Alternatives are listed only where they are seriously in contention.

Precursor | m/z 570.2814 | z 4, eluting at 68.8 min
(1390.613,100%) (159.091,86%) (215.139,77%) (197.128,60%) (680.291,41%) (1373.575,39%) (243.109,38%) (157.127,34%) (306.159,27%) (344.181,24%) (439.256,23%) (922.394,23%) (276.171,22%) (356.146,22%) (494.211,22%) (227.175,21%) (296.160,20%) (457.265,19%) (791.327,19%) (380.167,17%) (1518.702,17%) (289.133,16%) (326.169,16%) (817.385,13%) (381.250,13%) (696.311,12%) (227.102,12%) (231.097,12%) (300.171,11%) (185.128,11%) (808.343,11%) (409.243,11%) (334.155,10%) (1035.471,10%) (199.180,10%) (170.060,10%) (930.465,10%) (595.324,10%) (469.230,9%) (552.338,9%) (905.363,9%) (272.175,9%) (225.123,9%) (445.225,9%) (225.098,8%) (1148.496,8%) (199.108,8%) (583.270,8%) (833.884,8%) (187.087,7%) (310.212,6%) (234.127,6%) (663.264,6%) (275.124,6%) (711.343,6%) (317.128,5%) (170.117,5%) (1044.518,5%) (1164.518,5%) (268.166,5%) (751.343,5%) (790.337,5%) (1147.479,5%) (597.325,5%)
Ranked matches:
- EIALWFKPEELNQWNHHS	99%
PTMs: none | Molecular formula: C106H148N28O29 | Calculated mass: 2277.0967 Da | Error: -0.1 ppm | Intensity explained: 66% | Species: Sordaria macrospora | Peptide ends: one end was not made by the enzyme
Identified fragments: {"imm(W)": 159.091, "int IA": 185.128, "int PE-CO": 199.108, "a2": 215.139, "y2-H2O": 225.098, "b2-H2O": 225.123, "int PE": 227.102, "y2": 243.109, "int LW-CO": 272.175, "int HH": 275.124, "int FK": 276.171, "b3-H2O": 296.160, "int LW": 300.171, "int WF-CO": 306.159, "int WF": 334.155, "int PEE": 356.146, "y3": 380.167, "b4-H2O": 409.243, "int PEEL": 469.230, "y4": 494.211, "int PEELN": 583.270, "b5-H2O": 595.324, "y5-NH3": 663.264, "y5": 680.291, "y12-NH3(2+)": 751.343, "y6-H2O": 790.337, "y6-NH3": 791.327, "y6": 808.343, "y7-NH3": 905.363, "y7": 922.394, "y8": 1035.471, "y9-NH3": 1147.479, "y9": 1164.518, "y11-NH3": 1373.575, "y11": 1390.613, "y12": 1518.702}

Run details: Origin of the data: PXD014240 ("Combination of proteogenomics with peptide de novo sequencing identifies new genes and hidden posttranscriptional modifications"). The sample derives from Sordaria macrospora. The peptides come from proteins digested with trypsin.